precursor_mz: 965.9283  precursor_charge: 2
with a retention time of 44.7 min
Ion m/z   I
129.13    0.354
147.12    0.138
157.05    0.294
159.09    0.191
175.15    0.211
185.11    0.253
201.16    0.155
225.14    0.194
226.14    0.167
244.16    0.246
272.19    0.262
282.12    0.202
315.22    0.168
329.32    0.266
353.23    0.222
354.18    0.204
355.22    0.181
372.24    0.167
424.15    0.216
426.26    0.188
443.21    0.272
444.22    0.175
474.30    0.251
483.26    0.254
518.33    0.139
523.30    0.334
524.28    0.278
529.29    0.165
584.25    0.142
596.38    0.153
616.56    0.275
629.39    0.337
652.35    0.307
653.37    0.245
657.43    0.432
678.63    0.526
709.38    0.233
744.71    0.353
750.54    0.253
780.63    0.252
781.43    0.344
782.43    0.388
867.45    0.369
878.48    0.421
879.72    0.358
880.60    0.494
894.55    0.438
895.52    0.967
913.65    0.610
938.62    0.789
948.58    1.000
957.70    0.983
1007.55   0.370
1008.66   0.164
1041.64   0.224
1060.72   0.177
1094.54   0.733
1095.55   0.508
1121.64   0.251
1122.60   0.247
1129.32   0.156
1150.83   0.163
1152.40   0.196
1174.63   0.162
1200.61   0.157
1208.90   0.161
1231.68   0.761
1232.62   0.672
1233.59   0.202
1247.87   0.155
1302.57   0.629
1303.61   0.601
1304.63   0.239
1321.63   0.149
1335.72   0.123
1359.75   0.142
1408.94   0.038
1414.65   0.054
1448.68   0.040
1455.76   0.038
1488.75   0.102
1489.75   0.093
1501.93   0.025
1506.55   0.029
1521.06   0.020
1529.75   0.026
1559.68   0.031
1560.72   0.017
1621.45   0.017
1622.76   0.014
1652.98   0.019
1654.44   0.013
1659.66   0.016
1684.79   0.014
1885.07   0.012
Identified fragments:
175.15	y1 +R
272.19	y2 +P
474.30	y4 +AM
878.48	y8
1007.55	y9 +E
1094.54	y10 +S
1231.68	y11 +H
616.56	y11++
1302.57	y12 +A
1488.75	y13 +W
744.71	y13++
1559.68	y14 +A
780.63	y14++
244.16	b3 +GDA
372.24	b4 +Q
443.21	b5 +A
629.39	b6 +W
1200.61	b11
1659.66	b16
426.26	b5-NH3
159.09	imm(W)
1008.66	y9 13C
1095.55	y10 13C
1232.62	y11 13C
1303.61	y12 13C
1489.75	y13 13C
1560.72	y14 13C
First choice: GDAQAWAHSEFGAEAMPR
Confidence in the match: 0.99
Lower-ranked matches: none close
PTMs: none
Formula: C83H119N25O27S
Error: -0.4 ppm
Bond coverage: 12 of 17
Stretches of unproven order: G1-A3, G12-E14, A15-M16

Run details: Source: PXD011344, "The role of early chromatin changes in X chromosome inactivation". This sample is of Mus musculus origin. The sample: strain: TX1072 female embryonic stem cell line or derived clone; material: embryonic stem cell nuclear extract; extract: anti-FLAG immunoprecipitation, on-bead digest. The proteins were cleaved with trypsin. The mass spectrometer used was Orbitrap Fusion, with HCD as the fragmentation method. Expect fragment mass errors of up to 0.5 m/z.